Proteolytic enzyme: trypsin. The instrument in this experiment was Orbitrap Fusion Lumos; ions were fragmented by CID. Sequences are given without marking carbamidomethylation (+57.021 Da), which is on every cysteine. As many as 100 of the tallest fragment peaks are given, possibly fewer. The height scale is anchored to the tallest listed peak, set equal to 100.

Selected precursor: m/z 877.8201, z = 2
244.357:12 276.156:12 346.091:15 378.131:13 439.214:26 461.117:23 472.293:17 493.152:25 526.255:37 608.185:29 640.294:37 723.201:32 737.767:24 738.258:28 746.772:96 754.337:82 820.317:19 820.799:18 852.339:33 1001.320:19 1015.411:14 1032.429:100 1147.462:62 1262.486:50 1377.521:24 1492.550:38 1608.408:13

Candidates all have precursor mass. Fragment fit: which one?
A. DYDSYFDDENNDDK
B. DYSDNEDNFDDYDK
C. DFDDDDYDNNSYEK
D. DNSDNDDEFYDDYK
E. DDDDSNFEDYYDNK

Answer: C, DFDDDDYDNNSYEK.

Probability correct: 99%
Annotation:
m/z 276.156: y2
m/z 346.091: internal DDD
m/z 378.131: b3
m/z 439.214: y3
m/z 461.117: internal DDDD
m/z 493.152: b4
m/z 526.255: y4
m/z 608.185: b5
m/z 640.294: y5
m/z 723.201: b6
m/z 737.767: y12-H2O 2+
m/z 738.258: y12-NH3 2+
m/z 746.772: y12 2+
m/z 754.337: y6
m/z 820.317: y13 2+
m/z 852.339: y7-NH3
m/z 1001.320: b8
m/z 1015.411: y8-NH3
m/z 1032.429: y8
m/z 1147.462: y9
m/z 1262.486: y10
m/z 1377.521: y11
m/z 1492.550: y12